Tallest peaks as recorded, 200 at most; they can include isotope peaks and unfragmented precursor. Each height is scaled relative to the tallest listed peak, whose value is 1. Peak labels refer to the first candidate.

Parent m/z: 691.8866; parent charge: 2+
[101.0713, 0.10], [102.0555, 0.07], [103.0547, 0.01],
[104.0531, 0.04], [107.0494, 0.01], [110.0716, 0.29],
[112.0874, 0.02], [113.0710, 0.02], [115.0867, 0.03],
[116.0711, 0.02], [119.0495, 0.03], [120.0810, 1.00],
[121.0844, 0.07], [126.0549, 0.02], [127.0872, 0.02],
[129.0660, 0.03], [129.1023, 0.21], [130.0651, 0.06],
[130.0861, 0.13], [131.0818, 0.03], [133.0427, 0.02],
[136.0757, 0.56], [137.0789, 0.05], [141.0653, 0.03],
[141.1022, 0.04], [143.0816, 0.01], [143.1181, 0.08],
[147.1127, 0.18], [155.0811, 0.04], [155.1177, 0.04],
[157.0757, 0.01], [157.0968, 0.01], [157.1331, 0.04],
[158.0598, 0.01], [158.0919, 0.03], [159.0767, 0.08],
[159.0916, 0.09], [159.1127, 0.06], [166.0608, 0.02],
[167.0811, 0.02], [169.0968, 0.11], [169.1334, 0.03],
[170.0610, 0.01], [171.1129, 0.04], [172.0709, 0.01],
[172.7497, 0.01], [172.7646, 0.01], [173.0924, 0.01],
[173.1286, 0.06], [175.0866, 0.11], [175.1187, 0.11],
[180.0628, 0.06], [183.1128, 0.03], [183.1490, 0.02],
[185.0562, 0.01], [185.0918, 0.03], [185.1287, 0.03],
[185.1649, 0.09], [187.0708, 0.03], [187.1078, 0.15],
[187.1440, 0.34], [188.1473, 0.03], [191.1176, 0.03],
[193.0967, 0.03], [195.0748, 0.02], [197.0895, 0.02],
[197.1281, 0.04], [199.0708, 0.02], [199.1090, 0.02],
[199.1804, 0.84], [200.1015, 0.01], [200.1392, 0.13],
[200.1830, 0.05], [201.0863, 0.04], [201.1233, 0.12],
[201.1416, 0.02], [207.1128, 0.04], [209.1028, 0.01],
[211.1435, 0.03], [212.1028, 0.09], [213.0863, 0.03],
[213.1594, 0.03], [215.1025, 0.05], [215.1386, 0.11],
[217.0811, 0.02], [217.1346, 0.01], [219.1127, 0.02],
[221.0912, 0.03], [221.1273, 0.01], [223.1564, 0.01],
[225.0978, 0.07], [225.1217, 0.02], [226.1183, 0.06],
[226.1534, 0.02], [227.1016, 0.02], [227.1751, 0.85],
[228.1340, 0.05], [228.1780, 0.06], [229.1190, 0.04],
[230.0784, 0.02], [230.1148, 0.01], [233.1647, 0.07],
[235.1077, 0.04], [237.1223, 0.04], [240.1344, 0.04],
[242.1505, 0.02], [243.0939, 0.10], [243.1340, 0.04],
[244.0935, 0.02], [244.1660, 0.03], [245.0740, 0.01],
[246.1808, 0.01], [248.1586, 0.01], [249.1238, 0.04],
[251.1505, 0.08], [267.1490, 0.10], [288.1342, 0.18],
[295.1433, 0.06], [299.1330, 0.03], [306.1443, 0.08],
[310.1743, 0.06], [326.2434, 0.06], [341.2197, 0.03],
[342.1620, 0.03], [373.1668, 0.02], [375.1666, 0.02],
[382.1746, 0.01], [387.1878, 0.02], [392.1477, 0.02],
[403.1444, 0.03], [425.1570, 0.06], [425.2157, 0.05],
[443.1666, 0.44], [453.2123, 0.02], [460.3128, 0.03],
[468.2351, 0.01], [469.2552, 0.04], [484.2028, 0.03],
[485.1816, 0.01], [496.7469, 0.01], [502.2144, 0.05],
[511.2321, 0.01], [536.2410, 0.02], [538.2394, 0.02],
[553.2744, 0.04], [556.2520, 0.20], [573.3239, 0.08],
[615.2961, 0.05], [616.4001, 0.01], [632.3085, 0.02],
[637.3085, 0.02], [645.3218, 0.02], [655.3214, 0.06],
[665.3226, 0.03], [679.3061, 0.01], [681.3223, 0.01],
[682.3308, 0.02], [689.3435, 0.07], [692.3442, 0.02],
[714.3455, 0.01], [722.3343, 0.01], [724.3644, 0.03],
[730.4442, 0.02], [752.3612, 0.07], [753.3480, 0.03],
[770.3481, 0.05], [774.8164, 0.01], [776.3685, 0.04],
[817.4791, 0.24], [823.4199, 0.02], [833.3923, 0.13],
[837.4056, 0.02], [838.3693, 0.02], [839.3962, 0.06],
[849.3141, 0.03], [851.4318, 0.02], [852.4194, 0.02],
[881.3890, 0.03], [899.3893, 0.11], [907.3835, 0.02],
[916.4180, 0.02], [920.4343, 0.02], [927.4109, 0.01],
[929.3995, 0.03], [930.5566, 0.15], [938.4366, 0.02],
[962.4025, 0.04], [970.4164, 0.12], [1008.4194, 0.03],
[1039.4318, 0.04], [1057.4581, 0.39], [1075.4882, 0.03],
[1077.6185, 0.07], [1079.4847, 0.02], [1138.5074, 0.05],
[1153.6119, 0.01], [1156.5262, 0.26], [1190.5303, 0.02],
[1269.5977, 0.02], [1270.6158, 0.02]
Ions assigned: 120.0810 -> immonium F, 121.0844 -> immonium F isotope, 129.1023 -> y1-H2O, 130.0861 -> y1-NH3, 131.0818 -> a2, 141.0653 -> b2-H2O, 147.1127 -> y1, 159.0767 -> b2, 288.1342 -> b3-H2O, 306.1443 -> b3, 425.2157 -> a4, 453.2123 -> b4, 460.3128 -> y4, 616.4001 -> y6, 730.4442 -> y7, 817.4791 -> y8, 930.5566 -> y9, 1077.6185 -> y10
Candidate: ASFFISNGVSLLK
Assignment confidence: 99%
Alternatives: n/a
Modified residues: none
Chemical formula: C65H103N15O18
Share of listed intensity explained: 20%
Bond coverage: 8 of 12
Taxon: Danio rerio
Observed mass: 1381.759 Da
Order not shown by the fragments: A1-S2, G8-V9, S10-L12

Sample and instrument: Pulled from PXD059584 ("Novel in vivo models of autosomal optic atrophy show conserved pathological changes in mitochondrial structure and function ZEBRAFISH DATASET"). The sample material stems from Danio rerio. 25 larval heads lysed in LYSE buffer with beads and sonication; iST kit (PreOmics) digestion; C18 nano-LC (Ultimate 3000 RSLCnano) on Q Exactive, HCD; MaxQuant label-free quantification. The peptides result from digestion with trypsin. Spectra from Q Exactive. Peaks come from MaxQuant's processed lists, in which most multiply charged fragments are given as 1+.